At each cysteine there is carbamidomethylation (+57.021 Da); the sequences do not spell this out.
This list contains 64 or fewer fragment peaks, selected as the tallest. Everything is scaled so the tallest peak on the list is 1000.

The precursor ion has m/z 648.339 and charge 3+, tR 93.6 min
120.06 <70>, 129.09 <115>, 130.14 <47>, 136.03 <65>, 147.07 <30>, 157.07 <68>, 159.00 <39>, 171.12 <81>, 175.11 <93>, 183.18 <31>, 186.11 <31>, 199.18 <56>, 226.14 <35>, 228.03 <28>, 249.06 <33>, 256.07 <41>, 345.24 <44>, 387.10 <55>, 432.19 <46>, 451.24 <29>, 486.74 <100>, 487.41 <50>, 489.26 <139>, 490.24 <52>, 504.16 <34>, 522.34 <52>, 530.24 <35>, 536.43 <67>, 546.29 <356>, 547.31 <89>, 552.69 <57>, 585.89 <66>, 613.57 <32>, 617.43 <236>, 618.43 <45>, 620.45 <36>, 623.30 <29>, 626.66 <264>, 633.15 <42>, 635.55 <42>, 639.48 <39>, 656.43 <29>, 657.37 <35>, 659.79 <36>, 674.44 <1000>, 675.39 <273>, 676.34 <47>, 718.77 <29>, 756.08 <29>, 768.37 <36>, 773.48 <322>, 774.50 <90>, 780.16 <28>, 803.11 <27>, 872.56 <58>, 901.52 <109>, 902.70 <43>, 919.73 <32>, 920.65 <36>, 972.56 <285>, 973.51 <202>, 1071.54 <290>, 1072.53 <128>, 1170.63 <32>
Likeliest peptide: (+43.01)-IIDHTYDAVVVGAGGSGLR
Estimated probability: 80%
Precursor neutral mass: 1941.995 Da
Identified fragments:
| m/z | ion |
|---|---|
| 129.09 | a1 |
| 136.03 | Imm-Y |
| 175.11 | y1 |
| 345.24 | y3 |
| 432.19 | y4 |
| 486.74 | b8++ or y11++ |
| 489.26 | y5 |
| 490.24 | y5 isotope |
| 522.34 | b4 |
| 536.43 | b9++ |
| 546.29 | y6 |
| 547.31 | y6 isotope |
| 585.89 | b10++ |
| 617.43 | y7 |
| 618.43 | y7 isotope |
| 623.30 | b5 |
| 626.66 | b11-H2O++ |
| 635.55 | b11++ |
| 656.43 | y8-H2O |
| 657.37 | y8-NH3 |
| 674.44 | y8 |
| 675.39 | y8 isotope |
| 768.37 | b6-H2O |
| 773.48 | y9 |
| 774.50 | y9 isotope |
| 780.16 | y16++ |
| 872.56 | y10 |
| 901.52 | b7 |
| 902.70 | b7 isotope |
| 972.56 | b8 |
| 973.51 | b8 isotope |
| 1071.54 | b9 |
| 1072.53 | b9 isotope |
| 1170.63 | b10 |

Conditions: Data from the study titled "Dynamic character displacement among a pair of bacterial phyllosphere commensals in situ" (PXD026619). Organisms in this study: Rhizobium sp. Leaf68 and Sphingomonas sp. Leaf257. enzyme=trypsin. Setup: Orbitrap Fusion, HCD. The fragment scans are low resolution (about ±0.5 m/z).